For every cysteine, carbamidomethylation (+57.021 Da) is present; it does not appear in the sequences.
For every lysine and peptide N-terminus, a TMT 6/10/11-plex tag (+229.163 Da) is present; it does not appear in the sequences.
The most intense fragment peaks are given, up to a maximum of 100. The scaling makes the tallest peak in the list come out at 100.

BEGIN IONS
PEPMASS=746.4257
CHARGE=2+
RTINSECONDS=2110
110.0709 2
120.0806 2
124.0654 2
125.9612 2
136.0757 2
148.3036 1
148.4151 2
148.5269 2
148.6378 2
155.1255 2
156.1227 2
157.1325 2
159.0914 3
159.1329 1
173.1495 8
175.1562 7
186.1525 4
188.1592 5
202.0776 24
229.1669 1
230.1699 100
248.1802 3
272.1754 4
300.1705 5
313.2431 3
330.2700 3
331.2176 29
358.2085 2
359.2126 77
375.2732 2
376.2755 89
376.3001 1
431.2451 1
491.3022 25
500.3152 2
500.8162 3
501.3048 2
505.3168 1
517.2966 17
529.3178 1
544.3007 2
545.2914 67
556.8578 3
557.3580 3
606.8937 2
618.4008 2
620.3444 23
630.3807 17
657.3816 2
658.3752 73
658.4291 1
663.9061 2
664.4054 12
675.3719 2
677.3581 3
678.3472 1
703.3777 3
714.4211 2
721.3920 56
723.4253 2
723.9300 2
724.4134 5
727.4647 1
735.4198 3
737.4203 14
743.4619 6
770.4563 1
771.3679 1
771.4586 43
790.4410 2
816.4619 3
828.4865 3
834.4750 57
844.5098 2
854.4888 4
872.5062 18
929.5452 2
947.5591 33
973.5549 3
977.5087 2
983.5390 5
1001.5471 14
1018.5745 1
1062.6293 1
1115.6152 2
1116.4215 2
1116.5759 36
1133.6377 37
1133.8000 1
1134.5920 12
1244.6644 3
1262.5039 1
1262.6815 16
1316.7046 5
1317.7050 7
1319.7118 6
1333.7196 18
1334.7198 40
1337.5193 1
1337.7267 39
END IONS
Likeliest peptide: EWLLTEDK, secure
Modified residues: only the fixed ones | Error: -1.2 ppm | Bond coverage: 7 of 7 | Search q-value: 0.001 | Precursor neutral mass: 1490.837 Da
Peak labels:
376.2755	y1
491.3022	y2
620.3444	y3
721.3920	y4
834.4750	y5
947.5591	y6
1133.6377	y7
359.2126	b1
545.2914	b2
658.3752	b3
771.4586	b4
872.5062	b5
1001.5471	b6
1116.5759	b7
703.3777	y4-H2O
816.4619	y5-H2O
929.5452	y6-H2O
854.4888	b5-H2O
983.5390	b6-H2O
331.2176	a1
517.2966	a2
630.3807	a3
743.4619	a4
844.5098	a5
973.5549	a6
737.4203	precursor-H2O 2+
272.1754	int. WL-CO
300.1705	int. WL
159.0914	immonium W
230.1699	whole tag

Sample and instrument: This one is from Chryseobacterium sp. P567. The sample: strain: WX1; material: cells; time: 24 h; medium: doxycycline degradation medium. Digestion: trypsin. MS instrument: Orbitrap Exploris 480 | fragmentation: HCD.